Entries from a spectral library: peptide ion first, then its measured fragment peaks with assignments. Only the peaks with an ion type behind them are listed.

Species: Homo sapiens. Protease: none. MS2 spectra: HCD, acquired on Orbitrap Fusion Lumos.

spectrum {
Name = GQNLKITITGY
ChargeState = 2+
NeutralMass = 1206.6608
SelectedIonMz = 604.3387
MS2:
182.0812 (1000) [y1]
136.0757 (825) [imm. Y]
239.1026 (757) [y2]
340.1502 (305) [y3]
755.4429 (273) [b7]
868.5289 (267) [b8]
413.2152 (211) [b4]
169.0610 (210) [b2-17]
300.1307 (200) [b3]
186.0876 (187) [b2]
654.3959 (186) [b6]
385.2188 (151) [a4]
795.4560 (138) [y7]
1026.5865 (130) [b10]
850.5157 (119) [b8-18]
}
ID confidence: near certain, 99%

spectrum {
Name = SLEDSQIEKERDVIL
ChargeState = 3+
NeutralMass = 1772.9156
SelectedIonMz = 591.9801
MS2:
173.1286 (1000) [a2]
787.4077 (721) [y13(2+)]
201.1235 (188) [b2]
722.8862 (176) [y12(2+)]
1001.5636 (163) [y8]
778.4030 (163) [y13-18(2+)]
665.3740 (117) [y11(2+)]
872.5237 (83) [y7]
1114.6467 (80) [y9]
983.5534 (55) [y8-18]
132.1020 (52) [y1]
744.4263 (51) [y6]
460.1676 (49) [EDSQ internal]
715.8416 (40) [b12(2+)]
765.3741 (39) [b13(2+)]
245.1861 (36) [y2]
331.1249 (34) [DSQ internal]
216.0980 (33) [SQ internal]
615.3813 (32) [y5]
843.9477 (24) [y14(2+)]
313.1140 (22) [DSQ-18 internal]
215.1394 (22) [LE-28 internal]
245.0769 (21) [ED internal]
243.1334 (17) [LE internal]
330.1658 (16) [b3]
}
ID confidence: near certain, 98%

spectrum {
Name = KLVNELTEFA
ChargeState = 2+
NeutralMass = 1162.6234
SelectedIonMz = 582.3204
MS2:
120.0809 (1000) [imm. F]
927.5153 (935) [b8]
237.1234 (486) [y2]
909.5048 (205) [b8-18]
697.4246 (186) [b6]
780.4623 (184) [b7-18]
798.4735 (153) [b7]
584.3404 (121) [b5]
899.5199 (93) [a8]
390.7343 (81) [b7-18(2+)]
231.0976 (67) [TE internal]
341.2549 (62) [b3]
1074.5823 (55) [b9]
455.2565 (51) [b8-18(2+)]
357.1765 (40) [NEL internal]
456.2477 (36) [LVNE internal]
213.0872 (34) [TE-18 internal]
680.3986 (33) [b6-17]
259.1073 (32) [EF-18 internal]
277.1183 (31) [EF internal]
249.1233 (30) [EF-28 internal]
438.2719 (29) [b4-17]
567.3125 (28) [b5-17]
399.7410 (28) [b7(2+)]
669.4316 (27) [a6]
244.0926 (26) [NE internal]
348.1563 (24) [y3-18]
378.1645 (21) [TEF internal]
458.2253 (20) [NELT internal]
770.4802 (20) [a7]
343.1614 (18) [VNE internal]
}
ID confidence: near certain, 99%

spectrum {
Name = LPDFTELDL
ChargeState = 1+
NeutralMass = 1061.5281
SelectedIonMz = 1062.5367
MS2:
360.1551 (1000) [PDF internal]
703.3300 (628) [b6]
590.2454 (594) [PDFTE internal]
326.1706 (504) [b3]
445.2438 (471) [a4]
461.2029 (356) [PDFT internal]
931.4414 (339) [b8]
675.3367 (302) [a6]
473.2396 (259) [b4]
685.3194 (252) [b6-18]
788.4176 (229) [a7]
183.1492 (196) [a2]
556.2761 (169) [b5-18]
546.2921 (168) [a5]
574.2859 (156) [b5]
211.1441 (154) [b2]
378.1664 (146) [FTE internal]
949.4506 (118) [y8]
120.0807 (113) [imm. F]
798.4022 (110) [b7-18]
346.1389 (109) [DFT-18 internal]
816.4137 (107) [b7]
344.1818 (98) [TEL internal]
459.2091 (78) [TELD internal]
360.2125 (70) [y3]
229.1182 (69) [y2-18]
247.1289 (67) [y2]
913.4324 (64) [b8-18]
491.2493 (63) [FTEL internal]
493.1953 (63) [DFTE internal]
364.1519 (58) [DFT internal]
}
ID confidence: near certain, 99%